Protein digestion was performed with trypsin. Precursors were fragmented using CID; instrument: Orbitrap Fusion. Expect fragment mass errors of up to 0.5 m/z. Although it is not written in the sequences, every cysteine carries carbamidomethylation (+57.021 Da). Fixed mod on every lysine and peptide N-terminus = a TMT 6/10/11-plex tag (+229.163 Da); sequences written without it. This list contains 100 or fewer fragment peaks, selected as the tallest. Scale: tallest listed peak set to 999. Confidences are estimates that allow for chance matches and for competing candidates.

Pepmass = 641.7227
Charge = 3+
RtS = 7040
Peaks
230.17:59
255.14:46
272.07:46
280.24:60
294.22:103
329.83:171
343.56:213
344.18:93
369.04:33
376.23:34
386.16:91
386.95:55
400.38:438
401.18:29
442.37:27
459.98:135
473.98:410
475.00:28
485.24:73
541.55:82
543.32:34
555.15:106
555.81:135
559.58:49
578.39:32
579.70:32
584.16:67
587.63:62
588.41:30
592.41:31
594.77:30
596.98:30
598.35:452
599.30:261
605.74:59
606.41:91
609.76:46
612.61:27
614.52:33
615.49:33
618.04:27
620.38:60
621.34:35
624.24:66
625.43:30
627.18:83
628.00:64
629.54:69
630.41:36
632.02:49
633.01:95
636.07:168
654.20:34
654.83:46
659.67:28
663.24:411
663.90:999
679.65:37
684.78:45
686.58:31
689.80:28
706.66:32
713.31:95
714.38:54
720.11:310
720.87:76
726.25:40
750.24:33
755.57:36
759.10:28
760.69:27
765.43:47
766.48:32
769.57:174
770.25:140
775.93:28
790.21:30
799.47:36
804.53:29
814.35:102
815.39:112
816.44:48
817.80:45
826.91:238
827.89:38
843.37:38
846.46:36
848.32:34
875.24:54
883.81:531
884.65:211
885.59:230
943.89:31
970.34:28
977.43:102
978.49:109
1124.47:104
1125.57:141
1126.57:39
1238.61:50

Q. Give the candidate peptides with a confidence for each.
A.
* KVLFYTDLVNPR, secure

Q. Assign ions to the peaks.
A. 272.07 y2 +PR; 386.16 y3 +N; 485.24 y4 +V; 598.35 y5 +L; 713.31 y6 +D; 814.35 y7 +T; 977.43 y8 +Y; 1124.47 y9 +F; 294.22 b1²⁺ +K; 343.56 b2²⁺ +V; 799.47 b3 +L; 400.38 b3²⁺; 473.98 b4²⁺ +F; 555.81 b5²⁺ +Y; 663.90 b7²⁺ +TD; 720.11 b8²⁺ +L; 769.57 b9²⁺ +V; 826.91 b10²⁺ +N; 636.07 prec-H2O³⁺; 714.38 y6 isotope